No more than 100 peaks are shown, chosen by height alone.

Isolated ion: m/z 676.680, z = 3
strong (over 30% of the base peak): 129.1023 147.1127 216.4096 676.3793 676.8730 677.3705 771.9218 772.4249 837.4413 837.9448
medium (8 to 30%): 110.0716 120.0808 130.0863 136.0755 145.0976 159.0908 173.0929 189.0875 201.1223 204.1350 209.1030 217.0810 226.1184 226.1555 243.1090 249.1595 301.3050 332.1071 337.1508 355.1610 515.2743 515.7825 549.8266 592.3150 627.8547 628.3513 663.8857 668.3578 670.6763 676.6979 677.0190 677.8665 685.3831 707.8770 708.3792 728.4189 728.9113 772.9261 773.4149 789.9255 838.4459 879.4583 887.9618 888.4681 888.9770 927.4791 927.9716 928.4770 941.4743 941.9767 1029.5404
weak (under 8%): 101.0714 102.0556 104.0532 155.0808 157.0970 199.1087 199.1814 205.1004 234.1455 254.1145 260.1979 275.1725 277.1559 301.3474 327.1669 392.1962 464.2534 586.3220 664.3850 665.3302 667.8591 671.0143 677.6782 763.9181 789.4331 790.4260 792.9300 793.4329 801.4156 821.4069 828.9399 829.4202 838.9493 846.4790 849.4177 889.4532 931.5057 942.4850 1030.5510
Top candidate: [Gln->pyro-Glu]-QAATMSEVEWRGRTVPVK (confidence 90%)
Molecular formula: C88H142N26O27S
Explained intensity: 43%
Bond coverage: 7 of 17
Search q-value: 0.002
Order not fixed by the main ion series: Q1-A3, V8-E9, W10-V17
Fragment ions: y1+ 147.1127 | y9++ 549.8266 | y11++ 663.8857 | y12++ 728.4189 | y13++ 771.9218 | y14++ 837.4413 | y15++ 887.9618 | y15+++ 592.3150 | b3+ 254.1145 | b4+ 355.1610 | b17++ 941.4743 | y1-H2O+ 129.1023 | y1-NH3+ 130.0863 | y14-NH3++ 828.9399 | y15-NH3++ 879.4583 | b4-H2O+ 337.1508 | a2+ 155.0808 | a3+ 226.1184 | a4+ 327.1669 | prec-H2O+++ 670.6763 | Q immonium 101.0714 | E immonium 102.0556 | M immonium 104.0532 | W immonium 159.0908 | y11++ iso1 664.3850 | prec-H2O+++ iso1 671.0143 | y13++ iso1 772.4249 | y13++ iso2 772.9261 | y14++ iso1 837.9448 | y14++ iso2 838.4459 | y14++ iso3 838.9493 | y15++ iso1 888.4681 | y15++ iso2 888.9770 | b17++ iso1 941.9767 | b17++ iso2 942.4850

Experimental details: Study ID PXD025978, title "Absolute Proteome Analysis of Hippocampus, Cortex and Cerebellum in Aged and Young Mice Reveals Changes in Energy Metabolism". The sample was prepared from Mus musculus. enzyme=trypsin. Instrument: Q Exactive HF; fragmentation: HCD.